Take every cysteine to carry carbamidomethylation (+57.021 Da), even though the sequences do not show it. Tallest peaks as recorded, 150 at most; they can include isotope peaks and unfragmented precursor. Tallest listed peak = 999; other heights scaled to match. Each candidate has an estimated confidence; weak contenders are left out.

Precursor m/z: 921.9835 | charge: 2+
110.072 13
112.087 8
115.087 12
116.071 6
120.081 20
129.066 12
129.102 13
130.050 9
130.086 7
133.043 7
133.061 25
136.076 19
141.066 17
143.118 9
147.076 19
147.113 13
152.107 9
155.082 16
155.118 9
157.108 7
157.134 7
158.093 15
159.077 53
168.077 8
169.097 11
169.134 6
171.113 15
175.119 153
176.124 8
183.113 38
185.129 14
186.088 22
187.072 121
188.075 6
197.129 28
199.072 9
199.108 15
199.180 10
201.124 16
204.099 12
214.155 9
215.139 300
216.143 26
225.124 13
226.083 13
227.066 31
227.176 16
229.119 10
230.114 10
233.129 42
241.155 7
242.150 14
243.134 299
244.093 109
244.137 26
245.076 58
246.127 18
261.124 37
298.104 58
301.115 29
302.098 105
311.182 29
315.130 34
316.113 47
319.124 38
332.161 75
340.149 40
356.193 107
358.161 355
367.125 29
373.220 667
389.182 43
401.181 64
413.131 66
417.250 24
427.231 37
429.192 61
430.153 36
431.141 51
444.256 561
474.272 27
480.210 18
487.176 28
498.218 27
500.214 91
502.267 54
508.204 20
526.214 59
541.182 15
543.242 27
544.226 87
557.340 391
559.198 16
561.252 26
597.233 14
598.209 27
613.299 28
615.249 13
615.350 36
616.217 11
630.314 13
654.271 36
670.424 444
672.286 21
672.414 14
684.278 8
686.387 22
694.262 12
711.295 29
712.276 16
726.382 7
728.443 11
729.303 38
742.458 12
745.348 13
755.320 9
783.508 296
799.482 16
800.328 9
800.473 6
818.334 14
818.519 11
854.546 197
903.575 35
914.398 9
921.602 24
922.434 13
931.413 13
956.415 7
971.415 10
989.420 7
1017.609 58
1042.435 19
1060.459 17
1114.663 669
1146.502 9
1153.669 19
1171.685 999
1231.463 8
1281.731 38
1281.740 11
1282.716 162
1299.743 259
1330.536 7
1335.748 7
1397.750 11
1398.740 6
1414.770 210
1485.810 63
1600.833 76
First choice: LEDADQGPYAIILAPTR, 99%
Mods: none
Precursor mass error: +0.1 ppm
Explained intensity: 83%
Cleavages seen: 14 of 16
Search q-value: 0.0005
Precursor neutral mass: 1841.952 Da
Fragment ions: y1 at 175.12; y3 at 373.22; y4 at 444.26; y5 at 557.34; y6 at 670.42; y7 at 783.51; y8 at 854.55; y9 at 1017.61; y10 at 1114.66; y11 at 1171.69; y12 at 1299.74; y13 at 1414.77; y14 at 1485.81; y15 at 1600.83; b2 at 243.13; b3 at 358.16; b5 at 544.23; b6 at 672.29; b7 at 729.30; b9 at 989.42; b10 at 1060.46; y1-H2O at 157.11; y1-NH3 at 158.09; y3-NH3 at 356.19; y4-NH3 at 427.23; y11-H2O at 1153.67; y12-H2O at 1281.73; y12-NH3 at 1282.72; y13-NH3 at 1397.75; b2-H2O at 225.12; b3-H2O at 340.15; b5-H2O at 526.21; b6-H2O at 654.27; b7-H2O at 711.30; b7-NH3 at 712.28; b9-H2O at 971.42; a2 at 215.14; int. GP at 155.08; int. AI-CO at 157.13; int. DA-CO at 159.08; int. AP at 169.10; int. PT-CO at 171.11; int. AI at 185.13; int. QG at 186.09; int. DA at 187.07; int. PT at 199.11; int. II-CO at 199.18; int. ED-H2O at 227.07; int. II at 227.18; int. PY-CO at 233.13; int. DQ at 244.09; int. ED at 245.08; int. PY at 261.12; int. EDA-H2O at 298.10; int. DQG at 301.12; int. DAD at 302.10; int. ADQ at 315.13; int. EDA at 316.11; int. PYA at 332.16; int. GPYA at 389.18; int. EDAD at 431.14; imm. R-NH3 at 112.09; imm. Y at 136.08; y1 isotope at 176.12; int. DA isotope at 188.08; a2 isotope at 216.14; b2 isotope at 244.14

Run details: Species listed for the study: Spodoptera frugiperda and Trichoplusia ni. Recorded for this sample: strain: Sf21; material: cells; extract: tryptic peptides, high pH reversed-phase prefractionated; method: MaxQuant Andromeda peak list, HCD FTMS. The proteins were cleaved with trypsin. Peaks come from MaxQuant's processed lists, in which most multiply charged fragments are given as 1+.